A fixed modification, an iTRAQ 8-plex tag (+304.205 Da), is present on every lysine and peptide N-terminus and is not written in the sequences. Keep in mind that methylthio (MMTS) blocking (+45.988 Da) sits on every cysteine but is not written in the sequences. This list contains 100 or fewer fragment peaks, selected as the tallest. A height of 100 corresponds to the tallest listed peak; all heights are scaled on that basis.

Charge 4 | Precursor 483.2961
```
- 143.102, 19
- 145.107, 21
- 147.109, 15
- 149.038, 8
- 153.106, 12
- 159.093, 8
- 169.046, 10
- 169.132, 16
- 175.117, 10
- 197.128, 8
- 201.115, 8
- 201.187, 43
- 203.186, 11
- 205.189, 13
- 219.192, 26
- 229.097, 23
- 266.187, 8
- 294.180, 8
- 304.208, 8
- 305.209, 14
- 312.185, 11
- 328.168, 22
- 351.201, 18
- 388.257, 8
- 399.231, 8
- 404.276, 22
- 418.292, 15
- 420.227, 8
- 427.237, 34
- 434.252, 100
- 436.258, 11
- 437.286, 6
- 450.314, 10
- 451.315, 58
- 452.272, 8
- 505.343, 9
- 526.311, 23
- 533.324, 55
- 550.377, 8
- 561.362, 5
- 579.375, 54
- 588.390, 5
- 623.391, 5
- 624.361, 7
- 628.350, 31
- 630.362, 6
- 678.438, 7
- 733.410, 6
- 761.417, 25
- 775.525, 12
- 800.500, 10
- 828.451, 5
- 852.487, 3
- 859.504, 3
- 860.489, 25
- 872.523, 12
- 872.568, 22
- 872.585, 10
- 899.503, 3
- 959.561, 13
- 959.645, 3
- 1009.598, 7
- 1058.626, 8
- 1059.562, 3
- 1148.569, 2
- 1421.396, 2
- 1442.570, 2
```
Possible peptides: {"EVPMVVVPPVGAK": "very strong"}
Chemical formula: C75[13C]14H152N20[15N]2O22S
Mass error: -1.5 ppm
Share of listed intensity explained: 47%
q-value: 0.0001
Taxon: Homo sapiens
Measured neutral mass: 1929.155 Da
Order not shown by the fragments: P3-M4, G11-A12
Peak labels:
294.180	VPP internal
328.168	VPM internal
351.201	PPVG internal
388.257	y5++
427.237	VPMV internal
434.252	b1
451.315	y1
526.311	PMVVV internal
533.324	b2
579.375	y3
678.438	y4
761.417	b4
860.489	b5
872.568	y6
959.561	b6
1058.626	b7

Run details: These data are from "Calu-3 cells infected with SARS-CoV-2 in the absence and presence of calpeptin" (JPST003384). The sample was prepared from Homo sapiens. The protein sample was treated with trypsin for digestion. Measurements were performed with TripleTOF 5600 as the instrument.